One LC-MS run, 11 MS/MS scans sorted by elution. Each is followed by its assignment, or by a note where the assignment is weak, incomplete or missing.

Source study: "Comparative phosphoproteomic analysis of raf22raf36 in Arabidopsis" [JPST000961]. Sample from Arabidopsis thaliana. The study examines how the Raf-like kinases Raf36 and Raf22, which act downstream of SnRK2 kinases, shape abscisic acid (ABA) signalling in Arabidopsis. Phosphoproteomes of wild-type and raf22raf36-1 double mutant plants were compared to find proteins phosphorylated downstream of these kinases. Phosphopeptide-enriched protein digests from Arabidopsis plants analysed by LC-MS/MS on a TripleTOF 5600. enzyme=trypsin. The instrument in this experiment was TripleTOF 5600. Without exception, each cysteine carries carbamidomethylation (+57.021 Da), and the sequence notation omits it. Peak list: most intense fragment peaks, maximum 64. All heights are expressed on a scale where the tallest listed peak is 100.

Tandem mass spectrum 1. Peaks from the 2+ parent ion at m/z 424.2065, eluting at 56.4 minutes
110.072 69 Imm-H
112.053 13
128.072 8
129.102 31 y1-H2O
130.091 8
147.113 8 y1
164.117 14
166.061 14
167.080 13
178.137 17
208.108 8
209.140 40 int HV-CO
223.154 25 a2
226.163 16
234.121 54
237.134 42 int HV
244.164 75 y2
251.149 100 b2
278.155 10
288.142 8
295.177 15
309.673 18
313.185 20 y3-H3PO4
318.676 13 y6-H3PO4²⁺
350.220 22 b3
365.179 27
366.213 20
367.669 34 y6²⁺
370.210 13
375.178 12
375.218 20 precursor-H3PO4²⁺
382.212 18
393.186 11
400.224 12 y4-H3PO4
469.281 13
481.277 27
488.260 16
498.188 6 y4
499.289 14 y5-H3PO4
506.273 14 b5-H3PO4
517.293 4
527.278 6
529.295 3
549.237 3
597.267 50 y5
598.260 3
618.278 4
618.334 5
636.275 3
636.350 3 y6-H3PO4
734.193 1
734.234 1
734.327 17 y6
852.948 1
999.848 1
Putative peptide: LHVSS[Phospho]PK (0.95)
Mods: phosphorylation on S5
Theoretical neutral mass: 846.4001 Da
Stretches of unproven order: S4-S5

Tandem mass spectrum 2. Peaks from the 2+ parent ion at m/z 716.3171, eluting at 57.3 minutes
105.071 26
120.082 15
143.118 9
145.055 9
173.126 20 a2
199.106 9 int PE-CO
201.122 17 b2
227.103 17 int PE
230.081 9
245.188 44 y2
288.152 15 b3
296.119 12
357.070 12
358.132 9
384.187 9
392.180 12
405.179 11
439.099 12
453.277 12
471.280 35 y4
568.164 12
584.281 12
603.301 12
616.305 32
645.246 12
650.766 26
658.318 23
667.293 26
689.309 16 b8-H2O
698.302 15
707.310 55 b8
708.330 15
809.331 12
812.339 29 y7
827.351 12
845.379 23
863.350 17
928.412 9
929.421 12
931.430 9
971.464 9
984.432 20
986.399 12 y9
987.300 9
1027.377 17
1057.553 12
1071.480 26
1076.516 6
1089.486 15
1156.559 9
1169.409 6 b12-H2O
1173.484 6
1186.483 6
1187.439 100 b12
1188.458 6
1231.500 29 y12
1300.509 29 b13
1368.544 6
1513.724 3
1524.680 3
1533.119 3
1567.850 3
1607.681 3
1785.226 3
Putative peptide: TVSGTSSSSS[Phospho]PELI (0.80) or TVSGTSSSS[Phospho]SPELI (0.10) or TVSGTSSS[Phospho]SSPELI (0.05)
The fragments leave the site open.

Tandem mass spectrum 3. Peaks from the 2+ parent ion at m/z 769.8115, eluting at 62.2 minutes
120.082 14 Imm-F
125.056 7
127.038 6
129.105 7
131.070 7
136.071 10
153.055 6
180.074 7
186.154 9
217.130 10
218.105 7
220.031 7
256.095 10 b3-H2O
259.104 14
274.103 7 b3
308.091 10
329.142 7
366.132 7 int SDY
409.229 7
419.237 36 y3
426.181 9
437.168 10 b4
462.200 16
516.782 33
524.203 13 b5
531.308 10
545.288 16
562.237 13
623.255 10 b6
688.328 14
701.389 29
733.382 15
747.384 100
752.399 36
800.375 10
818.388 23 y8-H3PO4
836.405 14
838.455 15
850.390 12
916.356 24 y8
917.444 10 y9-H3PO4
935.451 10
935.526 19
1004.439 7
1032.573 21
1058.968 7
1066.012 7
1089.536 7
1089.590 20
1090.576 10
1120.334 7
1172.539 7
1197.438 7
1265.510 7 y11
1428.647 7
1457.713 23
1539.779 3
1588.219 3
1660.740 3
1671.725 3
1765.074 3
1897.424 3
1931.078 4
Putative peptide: ASDYSVS[Phospho]SAGDPFR (0.60) or ASDYSVSS[Phospho]AGDPFR (0.30)
The fragments leave the site open.

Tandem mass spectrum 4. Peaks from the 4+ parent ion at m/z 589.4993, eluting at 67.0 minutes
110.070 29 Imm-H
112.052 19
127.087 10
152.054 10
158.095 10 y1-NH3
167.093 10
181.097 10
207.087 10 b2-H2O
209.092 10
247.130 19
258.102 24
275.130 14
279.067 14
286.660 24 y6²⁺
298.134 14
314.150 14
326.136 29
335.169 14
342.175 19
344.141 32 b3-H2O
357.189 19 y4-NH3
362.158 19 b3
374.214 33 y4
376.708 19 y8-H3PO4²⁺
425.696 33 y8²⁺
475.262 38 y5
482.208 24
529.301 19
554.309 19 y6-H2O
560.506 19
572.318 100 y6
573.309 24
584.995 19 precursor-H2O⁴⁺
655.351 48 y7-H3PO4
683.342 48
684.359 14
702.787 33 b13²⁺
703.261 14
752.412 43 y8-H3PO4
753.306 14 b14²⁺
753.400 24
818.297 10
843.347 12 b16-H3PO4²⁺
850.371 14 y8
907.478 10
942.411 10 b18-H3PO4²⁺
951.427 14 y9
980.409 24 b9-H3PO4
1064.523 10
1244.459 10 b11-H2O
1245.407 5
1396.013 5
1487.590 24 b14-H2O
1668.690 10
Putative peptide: HSHHHSSST[Phospho]PSAATPT[Phospho]PTAGAR (0.25) or HSHHHS[Phospho]SSTPSAATPT[Phospho]PTAGAR (0.20) or HSHHHSS[Phospho]STPSAATPT[Phospho]PTAGAR (0.15) or HSHHHSSS[Phospho]TPSAATPT[Phospho]PTAGAR (0.15)
The fragments leave the site open.

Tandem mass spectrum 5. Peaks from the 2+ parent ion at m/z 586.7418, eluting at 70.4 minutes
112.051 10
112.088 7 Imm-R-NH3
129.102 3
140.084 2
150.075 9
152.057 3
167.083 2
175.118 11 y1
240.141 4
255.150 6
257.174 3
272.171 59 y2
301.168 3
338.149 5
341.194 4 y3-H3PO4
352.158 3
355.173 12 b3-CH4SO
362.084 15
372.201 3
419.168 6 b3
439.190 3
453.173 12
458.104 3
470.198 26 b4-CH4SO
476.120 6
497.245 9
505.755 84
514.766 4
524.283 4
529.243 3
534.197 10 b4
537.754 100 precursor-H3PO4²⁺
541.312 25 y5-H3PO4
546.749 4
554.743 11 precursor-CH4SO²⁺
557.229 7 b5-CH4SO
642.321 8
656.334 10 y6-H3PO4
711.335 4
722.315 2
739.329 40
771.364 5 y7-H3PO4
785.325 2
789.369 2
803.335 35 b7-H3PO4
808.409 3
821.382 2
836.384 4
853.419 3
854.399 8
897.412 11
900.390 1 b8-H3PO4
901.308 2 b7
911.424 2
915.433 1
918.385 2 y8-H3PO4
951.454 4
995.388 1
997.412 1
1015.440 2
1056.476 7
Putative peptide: RM[Oxidation]DDSLS[Phospho]PR (0.95) or RM[Oxidation]DDS[Phospho]LSPR (0.05)
The fragments leave the site open.
Mods: oxidation on M2 and phosphorylation on S7
Theoretical neutral mass: 1171.4693 Da
Stretches of unproven order: R1-D3, S5-S7

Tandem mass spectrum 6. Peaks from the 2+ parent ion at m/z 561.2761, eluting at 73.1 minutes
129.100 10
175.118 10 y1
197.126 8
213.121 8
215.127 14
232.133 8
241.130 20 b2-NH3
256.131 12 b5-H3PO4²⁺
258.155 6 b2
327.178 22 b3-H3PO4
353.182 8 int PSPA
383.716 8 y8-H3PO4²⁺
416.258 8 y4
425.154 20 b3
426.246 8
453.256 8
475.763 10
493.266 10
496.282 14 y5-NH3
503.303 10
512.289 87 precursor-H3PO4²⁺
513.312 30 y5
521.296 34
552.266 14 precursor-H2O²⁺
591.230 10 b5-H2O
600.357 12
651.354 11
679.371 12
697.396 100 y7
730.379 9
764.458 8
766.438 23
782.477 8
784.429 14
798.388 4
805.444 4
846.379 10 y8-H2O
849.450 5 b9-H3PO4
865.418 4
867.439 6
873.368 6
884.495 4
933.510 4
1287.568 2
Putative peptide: TRS[Phospho]PSPALGR (0.99)
Mods: phosphorylation on S3
Theoretical neutral mass: 1120.5390 Da
Stretches of unproven order: T1-R2, P4-S5, A7-G9

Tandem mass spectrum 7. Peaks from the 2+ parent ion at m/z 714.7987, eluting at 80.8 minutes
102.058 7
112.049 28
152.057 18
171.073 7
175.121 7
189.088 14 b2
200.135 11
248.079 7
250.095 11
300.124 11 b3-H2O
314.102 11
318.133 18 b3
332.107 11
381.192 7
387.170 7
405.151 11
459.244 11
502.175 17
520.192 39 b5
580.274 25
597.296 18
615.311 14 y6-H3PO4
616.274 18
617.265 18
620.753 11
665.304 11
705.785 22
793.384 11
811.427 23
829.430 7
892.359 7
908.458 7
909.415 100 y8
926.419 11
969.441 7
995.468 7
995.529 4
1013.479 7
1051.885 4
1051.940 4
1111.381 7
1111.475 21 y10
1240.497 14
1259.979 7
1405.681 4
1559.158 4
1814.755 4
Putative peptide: TSESDPVSS[Phospho]PNTK (0.50) or TSESDPVSSPNT[Phospho]K (0.25) or TSESDPVS[Phospho]SPNTK (0.15)
The fragments leave the site open.

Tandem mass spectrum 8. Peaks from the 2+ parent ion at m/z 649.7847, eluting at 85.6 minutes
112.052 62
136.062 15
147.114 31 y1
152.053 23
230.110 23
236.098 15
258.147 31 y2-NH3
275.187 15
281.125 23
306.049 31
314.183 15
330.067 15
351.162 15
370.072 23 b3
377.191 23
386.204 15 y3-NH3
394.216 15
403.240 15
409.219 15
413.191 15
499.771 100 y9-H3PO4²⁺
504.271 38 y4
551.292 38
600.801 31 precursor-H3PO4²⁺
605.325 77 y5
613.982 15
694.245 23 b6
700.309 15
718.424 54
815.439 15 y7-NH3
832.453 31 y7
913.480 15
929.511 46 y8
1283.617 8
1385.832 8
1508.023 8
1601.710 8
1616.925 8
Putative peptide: SDS[Phospho]PNLTTQQK (0.90) or S[Phospho]DSPNLTTQQK (0.05)
The fragments leave the site open.
Mods: phosphorylation on S3
Theoretical neutral mass: 1297.5551 Da
Stretches of unproven order: S1-S3, N5-L6, T8-Q10

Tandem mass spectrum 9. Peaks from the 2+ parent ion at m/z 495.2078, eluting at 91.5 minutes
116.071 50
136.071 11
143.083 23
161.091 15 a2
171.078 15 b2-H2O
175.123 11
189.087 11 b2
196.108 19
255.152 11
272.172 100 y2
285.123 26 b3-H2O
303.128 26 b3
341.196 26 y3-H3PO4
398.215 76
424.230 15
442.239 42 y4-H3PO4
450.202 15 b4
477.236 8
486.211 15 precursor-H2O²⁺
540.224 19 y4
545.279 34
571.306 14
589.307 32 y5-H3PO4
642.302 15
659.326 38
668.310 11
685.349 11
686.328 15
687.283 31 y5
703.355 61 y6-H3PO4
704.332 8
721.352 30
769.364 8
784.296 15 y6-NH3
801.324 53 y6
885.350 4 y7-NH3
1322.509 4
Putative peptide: STNFTS[Phospho]PR (0.99)
Mods: phosphorylation on S6
Theoretical neutral mass: 988.4015 Da
Stretches of unproven order: S1-T2, T5-S6, P7-R8

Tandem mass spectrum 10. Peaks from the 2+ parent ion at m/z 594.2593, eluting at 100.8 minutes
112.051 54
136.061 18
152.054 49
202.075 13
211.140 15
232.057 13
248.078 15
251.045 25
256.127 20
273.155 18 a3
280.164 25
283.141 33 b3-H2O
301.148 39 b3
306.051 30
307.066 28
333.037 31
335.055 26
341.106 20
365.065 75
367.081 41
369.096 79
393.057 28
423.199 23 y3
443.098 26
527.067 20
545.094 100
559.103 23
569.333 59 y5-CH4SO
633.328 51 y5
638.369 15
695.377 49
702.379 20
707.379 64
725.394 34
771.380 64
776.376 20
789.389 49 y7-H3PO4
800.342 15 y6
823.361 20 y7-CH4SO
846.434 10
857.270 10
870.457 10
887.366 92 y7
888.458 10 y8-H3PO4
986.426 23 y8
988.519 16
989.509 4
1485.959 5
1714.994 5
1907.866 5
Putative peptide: NSVSS[Phospho]PIM[Oxidation]TR (0.95)
Mods: phosphorylation on S5 and oxidation on M8
Theoretical neutral mass: 1186.5053 Da
Stretches of unproven order: N1-S2, P6-I7, M8-R10

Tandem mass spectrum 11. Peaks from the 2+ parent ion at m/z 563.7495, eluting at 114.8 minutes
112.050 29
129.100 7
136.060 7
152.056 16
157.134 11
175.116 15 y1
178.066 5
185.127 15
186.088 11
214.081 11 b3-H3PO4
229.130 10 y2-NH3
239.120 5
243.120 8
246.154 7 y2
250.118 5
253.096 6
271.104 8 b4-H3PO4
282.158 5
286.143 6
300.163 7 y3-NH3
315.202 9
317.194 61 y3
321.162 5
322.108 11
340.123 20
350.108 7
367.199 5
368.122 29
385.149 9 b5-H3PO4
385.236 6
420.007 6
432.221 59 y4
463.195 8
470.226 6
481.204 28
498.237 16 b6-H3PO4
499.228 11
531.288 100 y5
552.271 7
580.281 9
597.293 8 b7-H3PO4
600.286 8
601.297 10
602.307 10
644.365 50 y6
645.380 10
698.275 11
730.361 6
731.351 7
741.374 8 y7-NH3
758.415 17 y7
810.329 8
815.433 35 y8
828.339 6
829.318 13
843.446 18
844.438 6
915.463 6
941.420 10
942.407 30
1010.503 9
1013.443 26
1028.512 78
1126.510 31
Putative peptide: GSS[Phospho]GNLVDAAR (0.55) or GS[Phospho]SGNLVDAAR (0.45)
The fragments leave the site open.